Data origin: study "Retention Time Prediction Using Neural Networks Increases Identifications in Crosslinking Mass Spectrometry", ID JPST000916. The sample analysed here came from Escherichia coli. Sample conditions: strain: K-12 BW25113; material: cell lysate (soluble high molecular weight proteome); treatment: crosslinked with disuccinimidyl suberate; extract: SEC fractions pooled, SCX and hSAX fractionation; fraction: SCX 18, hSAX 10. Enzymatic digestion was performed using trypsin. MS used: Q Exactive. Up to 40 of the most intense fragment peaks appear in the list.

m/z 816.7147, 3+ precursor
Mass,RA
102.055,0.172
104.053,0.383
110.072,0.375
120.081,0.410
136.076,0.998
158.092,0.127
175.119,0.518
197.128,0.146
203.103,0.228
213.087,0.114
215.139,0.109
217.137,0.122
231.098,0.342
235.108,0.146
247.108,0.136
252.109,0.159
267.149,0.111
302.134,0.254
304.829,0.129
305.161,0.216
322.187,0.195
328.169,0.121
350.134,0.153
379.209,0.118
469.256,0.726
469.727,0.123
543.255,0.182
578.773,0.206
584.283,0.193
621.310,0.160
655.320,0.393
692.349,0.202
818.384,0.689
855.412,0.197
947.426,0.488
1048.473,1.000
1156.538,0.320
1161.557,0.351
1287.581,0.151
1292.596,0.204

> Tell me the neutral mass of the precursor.
Taking the proton mass 1.00728 off the m/z and then multiplying by 3 gives 2447.122 Da.

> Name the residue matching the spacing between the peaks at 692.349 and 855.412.
Peak-to-peak difference 163.063; matches tyrosine (Y), residue mass 163.063.

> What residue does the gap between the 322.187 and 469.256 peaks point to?
A difference of 147.069 is observed; it matches phenylalanine (F), residue mass 147.068.

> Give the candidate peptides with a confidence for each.
LQHNQAYTEAMLTEYADFFR
Est. probability: 99%

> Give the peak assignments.
1048.473 [y8]; 136.076 [immonium Y]; 469.256 [y3]; 818.384 [y6]; 175.119 [y1]; 947.426 [y7]; 120.081 [immonium F]; 655.320 [y5]; 104.053 [immonium M]; 110.072 [immonium H]; 1161.557 [y9]; 231.098 [int. TE]; 1156.538 [b10]; 302.134 [int. TEA]; 203.103 [int. TE-CO]; 305.161 [y2-NH3]; 578.773 [b10++]; 1292.596 [y10]; 692.349 [b6]; 855.412 [b7]; 322.187 [y2]; 584.283 [y4]; 543.255 [b9++]; 102.055 [immonium E]; 621.310 [b5]; 252.109 [int. HN]; 350.134 [int. YAD]; 1287.581 [b11]; 235.108 [int. AY]; 197.128 [int. LT-H2O]; 158.092 [y1-NH3]; 469.727 [b8-H2O++]; 379.209 [b3]; 213.087 [int. TE-H2O]; 215.139 [int. LT]

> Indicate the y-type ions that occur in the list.
y1, y2, y3, y4, y5, y6, y7, y8, y9 and y10.

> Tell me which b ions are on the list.
b3, b5, b6, b7, b9, b10 and b11.

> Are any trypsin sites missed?
Zero missed sites.